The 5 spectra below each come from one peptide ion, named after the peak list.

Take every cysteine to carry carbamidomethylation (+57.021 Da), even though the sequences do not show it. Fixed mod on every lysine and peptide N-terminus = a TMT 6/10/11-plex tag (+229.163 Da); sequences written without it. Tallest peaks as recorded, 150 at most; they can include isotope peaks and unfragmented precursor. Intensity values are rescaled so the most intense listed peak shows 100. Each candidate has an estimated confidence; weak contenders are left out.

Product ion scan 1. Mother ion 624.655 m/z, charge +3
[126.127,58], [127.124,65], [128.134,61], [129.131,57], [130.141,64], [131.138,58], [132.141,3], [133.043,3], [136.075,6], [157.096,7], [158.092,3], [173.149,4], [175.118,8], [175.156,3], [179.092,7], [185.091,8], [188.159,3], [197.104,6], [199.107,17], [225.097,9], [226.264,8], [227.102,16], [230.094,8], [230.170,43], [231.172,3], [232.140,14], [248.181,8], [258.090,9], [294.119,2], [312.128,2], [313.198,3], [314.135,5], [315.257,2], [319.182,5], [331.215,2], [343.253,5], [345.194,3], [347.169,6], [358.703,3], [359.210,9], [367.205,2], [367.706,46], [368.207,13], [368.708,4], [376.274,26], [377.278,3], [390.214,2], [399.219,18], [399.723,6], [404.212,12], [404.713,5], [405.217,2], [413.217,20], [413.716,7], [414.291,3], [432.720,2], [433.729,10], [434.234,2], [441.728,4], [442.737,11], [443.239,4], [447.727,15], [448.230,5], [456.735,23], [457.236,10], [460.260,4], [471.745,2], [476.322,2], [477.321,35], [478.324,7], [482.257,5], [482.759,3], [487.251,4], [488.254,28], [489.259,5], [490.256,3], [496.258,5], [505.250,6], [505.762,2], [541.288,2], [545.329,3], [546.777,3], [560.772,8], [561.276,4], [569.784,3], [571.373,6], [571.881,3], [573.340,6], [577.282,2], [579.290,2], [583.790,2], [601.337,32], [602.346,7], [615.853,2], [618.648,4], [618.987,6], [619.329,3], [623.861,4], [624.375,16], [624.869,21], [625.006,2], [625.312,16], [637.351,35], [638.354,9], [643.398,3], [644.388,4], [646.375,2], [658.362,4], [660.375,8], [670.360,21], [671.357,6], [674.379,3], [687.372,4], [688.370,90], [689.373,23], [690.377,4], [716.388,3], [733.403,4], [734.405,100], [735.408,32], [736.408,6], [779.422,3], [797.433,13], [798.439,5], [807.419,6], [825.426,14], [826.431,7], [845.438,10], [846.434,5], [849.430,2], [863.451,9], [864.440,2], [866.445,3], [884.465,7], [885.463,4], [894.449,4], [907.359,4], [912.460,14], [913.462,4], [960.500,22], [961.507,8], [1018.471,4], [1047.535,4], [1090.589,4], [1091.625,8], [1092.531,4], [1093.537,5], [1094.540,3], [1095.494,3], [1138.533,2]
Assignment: EELSHSPEPCTK (very strong)
Calculated monoisotopic mass: 1870.9501 Da; Share of listed intensity explained: 81%; Cleavages seen: 11 of 11; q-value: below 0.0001
Explained peaks:
376.274: y1
477.321: y2
637.351: y3
319.182: y3(2+)
734.405: y4
367.706: y4(2+)
863.451: y5
960.500: y6
1047.535: y7
505.250: y11(3+)
359.210: b1
488.254: b2
601.337: b3
688.370: b4
825.426: b5
413.217: b5(2+)
912.460: b6
456.735: b6(2+)
569.784: b8(2+)
716.388: y4-18
358.703: y4-18(2+)
845.438: y5-18
471.745: y6-18(2+)
583.790: y8-18(2+)
670.360: b4-18
807.419: b5-18
404.212: b5-18(2+)
894.449: b6-18
447.727: b6-18(2+)
496.258: b7-18(2+)
560.772: b8-18(2+)
331.215: a1
460.260: a2
573.340: a3
660.375: a4
797.433: a5
884.465: a6
618.648: prec-18(3+)
157.096: int SP-28
185.091: int SP
197.104: int SH-28
199.107: int PE-28
225.097: int SH
227.102: int PE
230.094: int PC-28
258.090: int PC
294.119: int SHS-18
312.128: int SHS
314.135: int SPE
133.043: immonium C(cam)
230.170: whole tag
126.127: tag reporter
127.124: tag reporter
128.134: tag reporter
129.131: tag reporter
130.141: tag reporter
131.138: tag reporter
132.141: tag reporter iso1
231.172: whole tag iso1
368.207: y4(2+) iso1
368.708: y4(2+) iso2
377.278: y1 iso1
404.713: b5-18(2+) iso1
405.217: b5-18(2+) iso2
413.716: b5(2+) iso1
448.230: b6-18(2+) iso1
457.236: b6(2+) iso1
478.324: y2 iso1
489.259: b2 iso1
561.276: b8-18(2+) iso1
602.346: b3 iso1
618.987: prec-18(3+) iso1
638.354: y3 iso1
671.357: b4-18 iso1
689.373: b4 iso1
690.377: b4 iso2
735.408: y4 iso1
736.408: y4 iso2
798.439: a5 iso1
826.431: b5 iso1
846.434: y5-18 iso1
885.463: a6 iso1
913.462: b6 iso1
961.507: y6 iso1

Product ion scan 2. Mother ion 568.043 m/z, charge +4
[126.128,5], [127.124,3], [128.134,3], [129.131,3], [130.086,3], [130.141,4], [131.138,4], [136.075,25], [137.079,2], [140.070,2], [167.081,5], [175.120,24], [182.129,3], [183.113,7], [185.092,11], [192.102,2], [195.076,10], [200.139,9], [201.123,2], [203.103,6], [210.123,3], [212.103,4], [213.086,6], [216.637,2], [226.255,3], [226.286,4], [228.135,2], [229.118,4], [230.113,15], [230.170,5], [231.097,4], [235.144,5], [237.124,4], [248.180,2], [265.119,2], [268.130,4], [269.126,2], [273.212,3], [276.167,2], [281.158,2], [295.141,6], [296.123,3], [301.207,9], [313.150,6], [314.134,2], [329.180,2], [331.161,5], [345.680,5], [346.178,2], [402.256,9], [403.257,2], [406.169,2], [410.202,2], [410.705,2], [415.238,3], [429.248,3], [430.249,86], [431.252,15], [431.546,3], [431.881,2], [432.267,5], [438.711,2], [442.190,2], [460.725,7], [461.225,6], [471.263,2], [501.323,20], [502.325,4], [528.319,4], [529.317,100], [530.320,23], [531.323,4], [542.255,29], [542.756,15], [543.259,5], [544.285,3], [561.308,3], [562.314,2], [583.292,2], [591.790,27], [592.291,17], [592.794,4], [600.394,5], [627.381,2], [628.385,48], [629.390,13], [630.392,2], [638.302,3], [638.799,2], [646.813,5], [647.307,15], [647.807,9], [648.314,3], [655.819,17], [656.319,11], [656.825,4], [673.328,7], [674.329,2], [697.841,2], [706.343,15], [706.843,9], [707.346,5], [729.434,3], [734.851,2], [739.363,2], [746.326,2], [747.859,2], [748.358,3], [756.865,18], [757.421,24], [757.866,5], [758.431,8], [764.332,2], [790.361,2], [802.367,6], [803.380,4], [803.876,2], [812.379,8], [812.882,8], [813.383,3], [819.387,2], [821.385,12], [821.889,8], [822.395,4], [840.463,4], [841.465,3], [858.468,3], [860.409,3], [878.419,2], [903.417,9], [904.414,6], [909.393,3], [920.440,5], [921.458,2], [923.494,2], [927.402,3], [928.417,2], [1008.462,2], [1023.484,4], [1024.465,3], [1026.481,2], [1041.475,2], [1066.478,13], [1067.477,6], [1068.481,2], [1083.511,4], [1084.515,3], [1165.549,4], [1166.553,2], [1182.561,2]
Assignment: AEVVETTQVYTEEETRR (very strong)
Calculated monoisotopic mass: 2268.1437 Da; Share of listed intensity explained: 86%; Cleavages seen: 15 of 16; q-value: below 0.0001
Explained peaks:
175.120: y1
432.267: y3
216.637: y3(2+)
561.308: y4
281.158: y4(2+)
345.680: y5(2+)
819.387: y6
410.202: y6(2+)
920.440: y7
460.725: y7(2+)
1083.511: y8
542.255: y8(2+)
1182.561: y9
591.790: y9(2+)
655.819: y10(2+)
706.343: y11(2+)
756.865: y12(2+)
821.385: y13(2+)
301.207: b1
430.249: b2
529.317: b3
628.385: b4
757.421: b5
858.468: b6
415.238: y3-17
544.285: y4-17
673.328: y5-17
802.367: y6-17
903.417: y7-17
1066.478: y8-17
1165.549: y9-17
646.813: y10-18(2+)
647.307: y10-17(2+)
747.859: y12-18(2+)
748.358: y12-17(2+)
812.379: y13-18(2+)
840.463: b6-18
273.212: a1
402.256: a2
501.323: a3
600.394: a4
729.434: a5
185.092: int TT-18
200.139: int QV-28
201.123: int EV-28
203.103: int TT
212.103: int TQ-18
213.086: int ET-18
228.135: int QV
229.118: int EV
230.113: int TQ
231.097: int ET
237.124: int YT-28
265.119: int YT
313.150: int TTQ-18
329.180: int TQV
331.161: int TTQ
136.075: immonium Y
230.170: whole tag
126.128: tag reporter
127.124: tag reporter
128.134: tag reporter
129.131: tag reporter
130.141: tag reporter
131.138: tag reporter
137.079: immonium Y iso1
403.257: a2 iso1
410.705: y6(2+) iso1
431.252: b2 iso1
461.225: y7(2+) iso1
502.325: a3 iso1
530.320: b3 iso1
531.323: b3 iso2
542.756: y8(2+) iso1
543.259: y8(2+) iso2
562.314: y4 iso1
592.291: y9(2+) iso1
592.794: y9(2+) iso2
629.390: b4 iso1
630.392: b4 iso2
647.807: y10-17(2+) iso1
648.314: y10-17(2+) iso2
656.319: y10(2+) iso1
656.825: y10(2+) iso2
674.329: y5-17 iso1
706.843: y11(2+) iso1
707.346: y11(2+) iso2
758.431: b5 iso1
812.882: y13-18(2+) iso1
813.383: y13-18(2+) iso2
821.889: y13(2+) iso1
822.395: y13(2+) iso2
841.465: b6-18 iso1
904.414: y7-17 iso1
1067.477: y8-17 iso1
1068.481: y8-17 iso2
1084.515: y8 iso1
1166.553: y9-17 iso1

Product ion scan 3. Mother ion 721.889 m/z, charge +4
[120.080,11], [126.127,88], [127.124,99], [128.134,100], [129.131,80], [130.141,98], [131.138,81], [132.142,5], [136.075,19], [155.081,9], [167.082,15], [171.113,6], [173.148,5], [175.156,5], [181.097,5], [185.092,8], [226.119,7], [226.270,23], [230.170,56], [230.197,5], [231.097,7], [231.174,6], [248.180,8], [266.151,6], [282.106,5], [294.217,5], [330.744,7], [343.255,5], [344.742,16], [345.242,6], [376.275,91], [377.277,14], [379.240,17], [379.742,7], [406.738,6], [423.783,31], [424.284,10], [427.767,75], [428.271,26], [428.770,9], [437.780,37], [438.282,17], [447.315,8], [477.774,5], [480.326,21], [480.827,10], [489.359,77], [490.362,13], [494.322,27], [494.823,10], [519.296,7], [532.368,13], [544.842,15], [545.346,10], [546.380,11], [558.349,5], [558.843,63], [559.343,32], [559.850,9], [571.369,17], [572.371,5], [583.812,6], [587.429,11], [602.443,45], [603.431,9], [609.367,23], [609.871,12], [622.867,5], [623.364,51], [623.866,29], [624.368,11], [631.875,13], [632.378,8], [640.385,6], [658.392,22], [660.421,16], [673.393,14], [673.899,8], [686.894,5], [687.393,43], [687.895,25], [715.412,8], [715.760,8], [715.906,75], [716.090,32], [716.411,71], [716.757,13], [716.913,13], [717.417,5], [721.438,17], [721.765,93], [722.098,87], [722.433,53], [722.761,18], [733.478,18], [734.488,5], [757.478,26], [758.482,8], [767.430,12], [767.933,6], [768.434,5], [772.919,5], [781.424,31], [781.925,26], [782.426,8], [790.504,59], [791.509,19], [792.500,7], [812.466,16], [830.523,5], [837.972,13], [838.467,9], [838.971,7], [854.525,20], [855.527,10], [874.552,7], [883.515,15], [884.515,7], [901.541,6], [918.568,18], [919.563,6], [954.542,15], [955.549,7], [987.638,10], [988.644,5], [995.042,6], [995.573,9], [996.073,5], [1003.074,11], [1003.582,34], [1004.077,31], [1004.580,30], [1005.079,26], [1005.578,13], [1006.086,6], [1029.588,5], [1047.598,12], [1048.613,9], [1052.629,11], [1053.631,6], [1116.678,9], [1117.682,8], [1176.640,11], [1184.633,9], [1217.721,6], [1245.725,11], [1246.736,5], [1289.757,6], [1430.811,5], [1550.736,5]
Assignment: LLDSPGAATEYSDPSVPTPPGAGVK (very strong)
Calculated monoisotopic mass: 2883.5271 Da; Share of listed intensity explained: 36%; Cleavages seen: 13 of 24; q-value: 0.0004
Explained peaks:
376.275: y1
532.368: y3
660.421: y5
757.478: y6
379.240: y6(2+)
854.525: y7
427.767: y7(2+)
1052.629: y9
343.255: b1
571.369: b3
658.392: b4
812.466: b6
883.515: b7
954.542: b8
1184.633: b10
640.385: b4-18
226.119: int PGA
136.075: immonium Y
230.170: whole tag
126.127: tag reporter
127.124: tag reporter
128.134: tag reporter
129.131: tag reporter
130.141: tag reporter
131.138: tag reporter
132.142: tag reporter iso1
231.174: whole tag iso1
377.277: y1 iso1
379.742: y6(2+) iso1
428.271: y7(2+) iso1
428.770: y7(2+) iso2
572.371: b3 iso1
758.482: y6 iso1
855.527: y7 iso1
884.515: b7 iso1
955.549: b8 iso1
1053.631: y9 iso1

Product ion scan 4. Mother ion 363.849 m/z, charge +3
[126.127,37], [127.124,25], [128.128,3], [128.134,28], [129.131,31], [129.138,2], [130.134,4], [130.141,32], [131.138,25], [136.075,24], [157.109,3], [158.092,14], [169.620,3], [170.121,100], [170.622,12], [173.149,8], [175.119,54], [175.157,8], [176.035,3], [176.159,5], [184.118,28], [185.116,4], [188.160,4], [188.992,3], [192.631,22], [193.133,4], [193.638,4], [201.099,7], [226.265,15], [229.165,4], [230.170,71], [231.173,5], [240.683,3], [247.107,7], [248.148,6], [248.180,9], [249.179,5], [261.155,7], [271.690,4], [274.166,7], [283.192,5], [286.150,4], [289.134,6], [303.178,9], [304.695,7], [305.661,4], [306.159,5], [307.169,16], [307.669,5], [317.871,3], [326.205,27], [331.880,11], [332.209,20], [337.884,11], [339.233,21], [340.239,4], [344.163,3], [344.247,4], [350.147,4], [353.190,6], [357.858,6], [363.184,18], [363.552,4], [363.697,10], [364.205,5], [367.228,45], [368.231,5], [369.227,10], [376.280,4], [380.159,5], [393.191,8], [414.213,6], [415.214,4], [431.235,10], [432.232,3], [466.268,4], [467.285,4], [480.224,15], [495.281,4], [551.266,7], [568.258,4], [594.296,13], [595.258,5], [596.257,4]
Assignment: HQDSSMR (very strong)
Calculated monoisotopic mass: 1088.5236 Da; Share of listed intensity explained: 47%; Cleavages seen: 6 of 6; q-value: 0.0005
Explained peaks:
175.119: y1
306.159: y2
393.191: y3
480.224: y4
367.228: b1
184.118: b1(2+)
248.148: b2(2+)
305.661: b3(2+)
157.109: y1-18
158.092: y1-17
289.134: y2-17
339.233: a1
230.170: whole tag
126.127: tag reporter
127.124: tag reporter
128.128: tag reporter
128.134: tag reporter
129.131: tag reporter
129.138: tag reporter
130.134: tag reporter
130.141: tag reporter
131.138: tag reporter
231.173: whole tag iso1
340.239: a1 iso1
368.231: b1 iso1

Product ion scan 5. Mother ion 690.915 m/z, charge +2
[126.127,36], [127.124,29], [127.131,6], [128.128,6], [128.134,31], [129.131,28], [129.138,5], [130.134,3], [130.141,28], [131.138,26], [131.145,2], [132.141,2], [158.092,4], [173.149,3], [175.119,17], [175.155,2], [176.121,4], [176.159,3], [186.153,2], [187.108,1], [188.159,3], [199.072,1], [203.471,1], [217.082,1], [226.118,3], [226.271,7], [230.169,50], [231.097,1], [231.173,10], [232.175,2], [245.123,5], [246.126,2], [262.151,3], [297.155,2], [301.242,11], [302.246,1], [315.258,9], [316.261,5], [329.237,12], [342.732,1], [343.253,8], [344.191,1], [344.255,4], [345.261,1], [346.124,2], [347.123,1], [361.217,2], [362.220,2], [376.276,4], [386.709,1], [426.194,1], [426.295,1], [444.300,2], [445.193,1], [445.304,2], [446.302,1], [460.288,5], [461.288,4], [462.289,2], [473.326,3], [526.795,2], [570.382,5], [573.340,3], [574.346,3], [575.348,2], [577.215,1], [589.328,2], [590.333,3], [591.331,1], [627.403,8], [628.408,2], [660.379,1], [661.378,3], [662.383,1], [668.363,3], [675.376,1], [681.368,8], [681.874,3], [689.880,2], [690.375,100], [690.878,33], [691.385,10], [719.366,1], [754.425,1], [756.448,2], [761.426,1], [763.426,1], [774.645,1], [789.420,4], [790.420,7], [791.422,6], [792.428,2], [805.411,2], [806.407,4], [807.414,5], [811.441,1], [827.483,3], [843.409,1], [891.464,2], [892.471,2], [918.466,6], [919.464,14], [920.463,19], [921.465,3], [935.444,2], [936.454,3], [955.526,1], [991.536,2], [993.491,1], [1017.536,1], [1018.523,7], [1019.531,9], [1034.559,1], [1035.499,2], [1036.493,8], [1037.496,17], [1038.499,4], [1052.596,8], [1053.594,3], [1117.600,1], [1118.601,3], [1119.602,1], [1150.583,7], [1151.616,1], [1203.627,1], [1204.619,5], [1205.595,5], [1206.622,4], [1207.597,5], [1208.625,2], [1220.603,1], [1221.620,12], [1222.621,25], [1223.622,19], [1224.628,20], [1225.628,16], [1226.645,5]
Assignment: VPQAEGPPK (strong)
Calculated monoisotopic mass: 1379.8178 Da; Share of listed intensity explained: 37%; Cleavages seen: 8 of 8; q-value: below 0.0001
Explained peaks:
376.276: y1
473.326: y2
570.382: y3
627.403: y4
756.448: y5
827.483: y6
955.526: y7
1052.596: y8
526.795: y8(2+)
329.237: b1
426.295: b2
754.425: b5
811.441: b6
891.464: b7-17
301.242: a1
230.169: whole tag
126.127: tag reporter
127.124: tag reporter
127.131: tag reporter
128.128: tag reporter
128.134: tag reporter
129.131: tag reporter
129.138: tag reporter
130.134: tag reporter
130.141: tag reporter
131.138: tag reporter
131.145: tag reporter
132.141: tag reporter iso1
231.173: whole tag iso1
232.175: whole tag iso2
302.246: a1 iso1
628.408: y4 iso1
892.471: b7-17 iso1
1053.594: y8 iso1

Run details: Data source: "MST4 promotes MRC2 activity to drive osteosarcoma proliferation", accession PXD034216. Species: Homo sapiens. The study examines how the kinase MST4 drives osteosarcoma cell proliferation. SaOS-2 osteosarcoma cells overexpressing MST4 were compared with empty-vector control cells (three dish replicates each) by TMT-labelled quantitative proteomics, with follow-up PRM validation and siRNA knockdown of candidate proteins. Sample details: strain: SaOS-2; material: osteosarcoma cells; tmt mix: MST4 overexpression and empty vector control, three replicates each. The digesting enzyme was trypsin. Peptides were fragmented with HCD and the spectra were recorded on Orbitrap Fusion.